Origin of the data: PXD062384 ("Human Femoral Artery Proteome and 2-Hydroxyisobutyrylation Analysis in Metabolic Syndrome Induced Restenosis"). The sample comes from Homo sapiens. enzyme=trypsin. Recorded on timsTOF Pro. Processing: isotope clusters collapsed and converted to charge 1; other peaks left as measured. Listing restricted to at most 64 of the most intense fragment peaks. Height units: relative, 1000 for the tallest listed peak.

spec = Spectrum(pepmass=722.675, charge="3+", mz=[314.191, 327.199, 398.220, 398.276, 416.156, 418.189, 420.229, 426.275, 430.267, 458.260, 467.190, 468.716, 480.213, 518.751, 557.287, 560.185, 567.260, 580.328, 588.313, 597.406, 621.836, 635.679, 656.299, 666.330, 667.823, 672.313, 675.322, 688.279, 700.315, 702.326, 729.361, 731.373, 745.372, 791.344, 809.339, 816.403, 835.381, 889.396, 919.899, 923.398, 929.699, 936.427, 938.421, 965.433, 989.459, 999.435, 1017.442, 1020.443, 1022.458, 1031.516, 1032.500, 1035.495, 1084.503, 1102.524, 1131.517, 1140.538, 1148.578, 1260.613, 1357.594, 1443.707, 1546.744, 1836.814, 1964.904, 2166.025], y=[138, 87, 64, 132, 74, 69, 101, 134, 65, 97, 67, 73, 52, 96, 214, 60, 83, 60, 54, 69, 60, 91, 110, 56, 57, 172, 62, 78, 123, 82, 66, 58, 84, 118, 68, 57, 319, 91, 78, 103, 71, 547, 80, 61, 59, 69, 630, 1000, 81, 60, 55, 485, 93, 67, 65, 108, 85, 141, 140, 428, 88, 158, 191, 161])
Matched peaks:
1017.442 b9
936.427 y7
1035.495 y8
835.381 y6
557.287 y4
1964.904 y16
672.313 y5
1836.814 y15
1260.613 y10-NH3
420.229 y3
458.260 b4
1148.578 y9
702.326 b6
416.156 int. YDH
468.716 y7^2
418.189 y6^2
999.435 b9-H2O
430.267 a4
Leading candidate: SLKEEDGEEIVTYDHLC(cam)K with an M+1 precursor
Certainty: 0.90
Also possible: none
Modified residues: carbamidomethylation on C17
Chemical formula: C92H145N23O35S
Calculated mass: 2163.9994 Da
Explained intensity: 41%